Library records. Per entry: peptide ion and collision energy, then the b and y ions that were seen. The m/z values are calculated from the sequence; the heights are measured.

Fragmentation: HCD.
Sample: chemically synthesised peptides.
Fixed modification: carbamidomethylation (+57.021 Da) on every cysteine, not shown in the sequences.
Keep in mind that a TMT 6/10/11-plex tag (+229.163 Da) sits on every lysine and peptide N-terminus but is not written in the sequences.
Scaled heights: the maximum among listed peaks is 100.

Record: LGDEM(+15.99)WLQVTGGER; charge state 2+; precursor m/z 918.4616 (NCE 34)
175.119/40.0 <y1>
343.254/45.0 <b1>
400.276/10.0 <b2>
418.204/15.0 <y4>
515.303/100.0 <b3>
519.252/15.0 <y5>
618.321/10.0 <y6>
644.345/25.0 <b4>
746.379/15.0 <y7>
791.381/10.0 <b5>
859.463/40.0 <y8>
977.460/5.0 <b6>
1045.542/10.0 <y9>

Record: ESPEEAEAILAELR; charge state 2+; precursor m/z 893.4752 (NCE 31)
175.119/46.0 <y1>
288.203/93.0 <y2>
359.213/100.0 <b1>
417.246/8.0 <y3>
446.245/87.0 <b2>
488.283/11.0 <y4>
493.287/8.0 <y9++>
601.367/12.0 <y5>
670.856/4.0 <y12++>
672.340/20.0 <b4>
714.451/7.0 <y6>
785.488/31.0 <y7>
801.383/33.0 <b5>
872.420/24.0 <b6>
914.531/10.0 <y8>
985.568/30.0 <y9>
1001.462/22.0 <b7>
1072.500/31.0 <b8>
1114.610/15.0 <y10>
1185.584/26.0 <b9>
1243.653/6.0 <y11>
1298.668/16.0 <b10>
1340.706/52.0 <y12>
1369.705/8.0 <b11>
1427.738/30.0 <y13>
1498.747/19.0 <b12>

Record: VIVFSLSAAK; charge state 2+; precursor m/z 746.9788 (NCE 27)
329.239/97.0 <b1>
376.276/40.0 <y1>
442.323/85.0 <b2>
447.313/41.0 <y2>
518.350/31.0 <y3>
541.391/96.0 <b3>
605.382/72.0 <y4>
688.460/52.0 <b4>
718.466/37.0 <y5>
775.492/31.0 <b5>
805.498/61.0 <y6>
888.576/31.0 <b6>
952.567/100.0 <y7>
975.608/26.0 <b7>
1046.645/18.0 <b8>
1051.635/72.0 <y8>
1117.682/23.0 <b9>
1164.719/85.0 <y9>